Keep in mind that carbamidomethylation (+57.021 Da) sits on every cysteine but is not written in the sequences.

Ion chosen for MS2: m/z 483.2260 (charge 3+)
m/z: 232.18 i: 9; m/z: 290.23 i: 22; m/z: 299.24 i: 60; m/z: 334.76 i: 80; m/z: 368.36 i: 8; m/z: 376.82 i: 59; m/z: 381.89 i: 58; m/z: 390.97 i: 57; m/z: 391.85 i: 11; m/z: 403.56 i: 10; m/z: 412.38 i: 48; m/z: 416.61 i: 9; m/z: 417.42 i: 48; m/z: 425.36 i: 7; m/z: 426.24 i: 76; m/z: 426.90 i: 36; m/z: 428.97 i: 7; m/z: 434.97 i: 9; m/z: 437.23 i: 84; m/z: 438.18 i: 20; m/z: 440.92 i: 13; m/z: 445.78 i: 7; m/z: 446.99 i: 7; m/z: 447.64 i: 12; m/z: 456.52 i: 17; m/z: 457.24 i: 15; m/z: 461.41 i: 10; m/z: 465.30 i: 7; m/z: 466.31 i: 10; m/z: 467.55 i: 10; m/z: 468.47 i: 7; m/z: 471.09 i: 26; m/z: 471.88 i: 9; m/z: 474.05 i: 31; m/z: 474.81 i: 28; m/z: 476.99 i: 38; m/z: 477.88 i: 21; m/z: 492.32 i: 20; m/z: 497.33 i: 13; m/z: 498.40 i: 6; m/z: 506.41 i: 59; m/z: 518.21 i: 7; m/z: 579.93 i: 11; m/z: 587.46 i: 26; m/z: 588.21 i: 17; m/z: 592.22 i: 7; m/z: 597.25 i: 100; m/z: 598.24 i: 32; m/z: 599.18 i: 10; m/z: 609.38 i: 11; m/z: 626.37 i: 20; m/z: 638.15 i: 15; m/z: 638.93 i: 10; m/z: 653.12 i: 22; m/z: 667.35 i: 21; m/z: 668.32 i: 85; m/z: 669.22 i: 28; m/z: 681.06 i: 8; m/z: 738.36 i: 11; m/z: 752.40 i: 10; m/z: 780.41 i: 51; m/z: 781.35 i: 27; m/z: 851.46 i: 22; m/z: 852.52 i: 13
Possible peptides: {"ATDHELLACFDR": "99%"}
Modifications: only the fixed ones
Formula: C61H94N18O21S
Monoisotopic mass: 1446.6562 Da
Precursor error: +0.0 ppm
Bond coverage: 6 of 11
Measured neutral mass: 1446.656 Da
Peaks accounted for: 290.23 [y2]; 299.24 [y4(2+)]; 390.97 [b7(2+) or y6(2+)]; 417.42 [b8-H2O(2+)]; 425.36 [b4]; 426.24 [b8(2+)]; 437.23 [y3]; 438.18 [y3 iso1]; 497.33 [b9-H2O(2+)]; 506.41 [b9(2+)]; 579.93 [b10(2+)]; 597.25 [y4]; 598.24 [y4 iso1]; 667.35 [b6]; 668.32 [y5]; 669.22 [y5 iso1]; 780.41 [b7]; 851.46 [b8]; 852.52 [b8 iso1]

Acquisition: The biological material was derived from Eubacterium limosum. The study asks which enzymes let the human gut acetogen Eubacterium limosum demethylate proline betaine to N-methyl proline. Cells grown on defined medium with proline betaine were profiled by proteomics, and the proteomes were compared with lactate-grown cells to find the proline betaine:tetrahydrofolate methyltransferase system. Experimental condition: strain: ATCC 8486; material: cells; medium: defined medium with 50 mM proline betaine; treatment: growth substrate proline betaine. Proteins were subjected to digestion with trypsin. The mass spectrometer used for acquisition was Orbitrap Fusion. Expect fragment mass errors of up to 0.5 m/z.